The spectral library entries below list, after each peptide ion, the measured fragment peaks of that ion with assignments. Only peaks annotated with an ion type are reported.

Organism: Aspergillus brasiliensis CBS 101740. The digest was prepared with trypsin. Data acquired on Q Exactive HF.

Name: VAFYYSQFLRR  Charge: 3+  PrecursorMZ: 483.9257
{120.081, 100} [imm F]
{136.076, 78} [imm Y]
{143.118, 63} [a2]
{171.112, 40} [b2]
{175.119, 44} [y1]
{191.117, 14} [int(AF-CO)]
{219.111, 9} [int(AF)]
{283.143, 39} [int(FY-CO)]
{311.140, 13} [int(FY)]
{403.736, 15} [y6 2+]
{427.277, 10} [y3-NH3]
{566.796, 61} [y8 2+]
{640.331, 77} [y9 2+]
{675.850, 59} [y10 2+]
{789.431, 18} [y6-NH3]
{952.492, 19} [y7-NH3]
Match confidence: secure